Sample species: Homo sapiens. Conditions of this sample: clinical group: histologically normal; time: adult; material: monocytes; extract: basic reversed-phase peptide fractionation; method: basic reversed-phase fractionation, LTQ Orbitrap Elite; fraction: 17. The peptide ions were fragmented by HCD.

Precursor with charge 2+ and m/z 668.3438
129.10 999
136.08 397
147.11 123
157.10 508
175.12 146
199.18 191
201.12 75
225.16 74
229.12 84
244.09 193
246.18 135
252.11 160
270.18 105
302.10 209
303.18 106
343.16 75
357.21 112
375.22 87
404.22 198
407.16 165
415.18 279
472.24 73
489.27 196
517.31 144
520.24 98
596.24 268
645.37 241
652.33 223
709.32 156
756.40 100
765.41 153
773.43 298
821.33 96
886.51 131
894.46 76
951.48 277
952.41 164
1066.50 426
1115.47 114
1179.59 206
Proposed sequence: (+43.01)-IIDGELYNEVK
Estimated confidence: near certain
PTMs: carbamylation on the N-terminus; Formula: C59H94N14O21; Calculated monoisotopic mass: 1334.6718 Da; Precursor mass error: +0.9 ppm; Intensity explained: 67%; Bond coverage: 10 of 10; Source protein: Nuclear migration protein nudC (NUDC, Q9Y266); Position in protein: 217-227; Neutral mass: 1334.673 Da; Order not fixed by the main ion series: none
Fragment assignments:
129.10 999 a1
136.08 397 imm. Y
147.11 123 y1
157.10 508 b1
175.12 146 unknown
199.18 191 unknown
201.12 75 internal ID-CO
225.16 74 unknown
229.12 84 internal ID
244.09 193 internal NE
246.18 135 y2
252.11 160 unknown
270.18 105 b2
302.10 209 internal DGE
303.18 106 unknown
343.16 75 internal NEV
357.21 112 a3
375.22 87 y3
404.22 198 unknown
407.16 165 internal YNE
415.18 279 internal IDGE
472.24 73 y4-NH3
489.27 196 y4
517.31 144 unknown
520.24 98 internal ELYN
596.24 268 unknown
645.37 241 unknown
652.33 223 y5
709.32 156 unknown
756.40 100 unknown
765.41 153 y6
773.43 298 unknown
821.33 96 unknown
886.51 131 unknown
894.46 76 y7
951.48 277 y8
952.41 164 unknown
1066.50 426 y9
1115.47 114 unknown
1179.59 206 y10
Apparently also in the isolation window: NHTNEIQDYLQQLTGAR/3 at m/z 667.66, with y1 175.12, b2 252.11, y3 303.18, y4 404.22, y5 517.31, b5 596.24, y6 645.37, b6 709.32, y7 773.43, y8 886.51, b8 952.41, b9 1115.47